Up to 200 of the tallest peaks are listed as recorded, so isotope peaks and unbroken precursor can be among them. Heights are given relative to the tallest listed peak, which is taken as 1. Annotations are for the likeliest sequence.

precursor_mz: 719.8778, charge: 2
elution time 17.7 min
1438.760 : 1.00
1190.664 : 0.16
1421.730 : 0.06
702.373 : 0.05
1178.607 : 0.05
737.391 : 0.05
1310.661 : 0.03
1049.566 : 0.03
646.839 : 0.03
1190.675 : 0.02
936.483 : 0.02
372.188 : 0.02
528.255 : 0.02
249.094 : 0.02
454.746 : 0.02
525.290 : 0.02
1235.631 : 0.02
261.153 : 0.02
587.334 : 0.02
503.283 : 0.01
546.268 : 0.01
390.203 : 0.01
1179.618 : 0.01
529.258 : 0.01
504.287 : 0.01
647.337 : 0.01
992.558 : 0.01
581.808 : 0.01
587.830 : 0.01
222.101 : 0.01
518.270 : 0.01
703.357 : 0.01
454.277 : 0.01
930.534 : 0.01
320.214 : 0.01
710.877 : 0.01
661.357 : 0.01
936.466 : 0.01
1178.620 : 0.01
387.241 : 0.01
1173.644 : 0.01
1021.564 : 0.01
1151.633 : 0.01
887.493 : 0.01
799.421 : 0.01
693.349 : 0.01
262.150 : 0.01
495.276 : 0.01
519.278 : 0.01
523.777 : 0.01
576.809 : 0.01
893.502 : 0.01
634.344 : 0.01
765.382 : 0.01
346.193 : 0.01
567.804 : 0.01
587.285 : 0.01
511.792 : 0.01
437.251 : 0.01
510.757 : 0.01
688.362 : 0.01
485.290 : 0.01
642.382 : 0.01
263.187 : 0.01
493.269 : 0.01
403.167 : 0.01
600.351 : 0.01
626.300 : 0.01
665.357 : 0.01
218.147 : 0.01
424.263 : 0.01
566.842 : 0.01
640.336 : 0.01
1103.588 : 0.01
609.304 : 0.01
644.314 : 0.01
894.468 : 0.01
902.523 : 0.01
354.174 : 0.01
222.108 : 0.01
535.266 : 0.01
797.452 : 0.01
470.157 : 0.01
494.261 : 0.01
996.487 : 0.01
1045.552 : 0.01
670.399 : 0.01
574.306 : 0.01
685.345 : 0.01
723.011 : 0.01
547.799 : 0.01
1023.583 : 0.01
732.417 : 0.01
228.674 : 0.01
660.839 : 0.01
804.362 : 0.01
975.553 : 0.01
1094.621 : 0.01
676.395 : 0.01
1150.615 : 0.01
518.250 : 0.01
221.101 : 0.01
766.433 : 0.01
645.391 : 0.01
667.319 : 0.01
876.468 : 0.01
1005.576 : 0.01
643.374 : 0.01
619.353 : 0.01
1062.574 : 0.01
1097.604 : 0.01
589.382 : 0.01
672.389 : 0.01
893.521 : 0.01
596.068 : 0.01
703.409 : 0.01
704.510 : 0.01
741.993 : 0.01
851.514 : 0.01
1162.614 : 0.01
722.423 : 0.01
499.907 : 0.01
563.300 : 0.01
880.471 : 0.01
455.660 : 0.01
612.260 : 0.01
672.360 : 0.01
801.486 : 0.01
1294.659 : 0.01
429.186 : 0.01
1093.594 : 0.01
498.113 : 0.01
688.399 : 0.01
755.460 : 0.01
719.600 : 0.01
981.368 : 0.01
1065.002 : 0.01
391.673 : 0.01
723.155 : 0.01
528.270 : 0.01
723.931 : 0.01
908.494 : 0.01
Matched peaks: y3 +GGK (261.153), y4 +E (390.203), y5 +L (503.283), y6 +H (640.336), y7 +P (737.391), y8 +R (893.502), y9 +V (992.558), y10 +T (1093.594), y11 +P (1190.664), b2 +[Gln->pyro-Glu]-QH (249.094), b5 +PTV (546.268), b6 +R (702.373), b7 +P (799.421), b8 +H (936.483), b9 +L (1049.566), b9^2+ (525.290), b10 +E (1178.607), b11 +G (1235.631), b12^2+ +G (646.839), y4-18 (372.188), y8-17 (876.468), y9-17 (975.553), y11-17 (1173.644), y11-17^2+ (587.334), b4-18 (429.186), b5-18 (528.255), b6-17 (685.345), b11-18^2+ (609.304), a2 (221.101), a5 (518.270), a9 (1021.564), a10 (1150.615), parent-18^2+ (710.877), parent (1438.760), internal PTVR (454.277), a5 M+1 (519.278), b5-18 M+1 (529.258), b12^2+ M+1 (647.337), b10 M+1 (1179.618)
Matches: {"[Gln->pyro-Glu]-QHPTVRPHLEGGK": "99%"}
Mods: cyclisation to pyroglutamate on the N-terminus | Molecular formula: C63H99N21O18 | Monoisotopic mass: 1437.7477 Da | Precursor mass error: -4.6 ppm | Explained intensity: 76% | Bond coverage: 11 of 12 | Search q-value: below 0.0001 | Protein match: Electron transfer flavoprotein-ubiquinone oxidoreductase (fzeA, A0A0H3C7Z9) | Residues: 287-299 | Taxon: Caulobacter vibrioides | Precursor neutral mass: 1437.741 Da | Order not shown by the fragments: Q1-H2

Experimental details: The material is from Caulobacter vibrioides NA1000. The sample: strain: NA1000; material: whole cells. Enzyme: trypsin. Acquired on timsTOF Pro.